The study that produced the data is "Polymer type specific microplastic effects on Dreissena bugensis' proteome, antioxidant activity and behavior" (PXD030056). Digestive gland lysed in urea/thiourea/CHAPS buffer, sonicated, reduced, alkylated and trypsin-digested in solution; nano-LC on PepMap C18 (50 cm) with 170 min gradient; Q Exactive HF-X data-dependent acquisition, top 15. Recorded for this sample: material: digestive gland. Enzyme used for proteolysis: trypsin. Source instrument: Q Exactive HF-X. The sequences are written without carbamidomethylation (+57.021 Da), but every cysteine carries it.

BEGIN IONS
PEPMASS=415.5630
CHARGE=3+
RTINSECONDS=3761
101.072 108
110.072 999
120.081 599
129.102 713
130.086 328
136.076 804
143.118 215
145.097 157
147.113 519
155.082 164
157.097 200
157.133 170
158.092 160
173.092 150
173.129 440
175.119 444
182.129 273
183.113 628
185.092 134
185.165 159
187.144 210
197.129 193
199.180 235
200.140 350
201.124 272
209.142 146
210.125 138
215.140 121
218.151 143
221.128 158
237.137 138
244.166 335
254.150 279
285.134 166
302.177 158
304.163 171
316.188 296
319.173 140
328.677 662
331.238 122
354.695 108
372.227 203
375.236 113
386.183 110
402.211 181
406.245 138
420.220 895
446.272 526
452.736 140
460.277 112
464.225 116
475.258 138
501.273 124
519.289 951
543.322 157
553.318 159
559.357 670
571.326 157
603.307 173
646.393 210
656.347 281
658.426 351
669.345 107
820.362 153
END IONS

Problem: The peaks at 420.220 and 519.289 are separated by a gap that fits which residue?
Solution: The step is 99.069; valine (V) has residue mass 99.068 and matches it.

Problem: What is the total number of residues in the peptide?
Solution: Its length is 11 residues.

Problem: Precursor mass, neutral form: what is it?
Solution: 1243.667 Da, where the mass equals 3 times (m/z − 1.00728).

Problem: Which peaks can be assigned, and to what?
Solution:
- 175.119: y1 +R
- 319.173: y3 +SG
- 420.220: y4 +T
- 519.289: y5 +V
- 656.347: y6 +H
- 328.677: y6²⁺
- 402.211: y7²⁺ +F
- 452.736: y8²⁺ +T
- 158.092: y1-NH3
- 501.273: y5-H2O
- 210.125: b2-H2O
- 571.326: b5-H2O
- 354.695: b6-H2O²⁺
- 101.072: a1
- 200.140: a2
- 386.183: TFH internal
- 110.072: H immonium
- 120.081: F immonium

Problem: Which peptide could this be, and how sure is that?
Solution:
1) QVLTFHVTSGR | very high

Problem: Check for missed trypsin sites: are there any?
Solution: None present.

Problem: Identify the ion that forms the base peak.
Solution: The identity of the m/z 110.072 peak is H immonium: the immonium ion of histidine.

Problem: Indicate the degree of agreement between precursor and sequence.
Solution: Theoretical m/z 415.5630; mass error -0.1 ppm.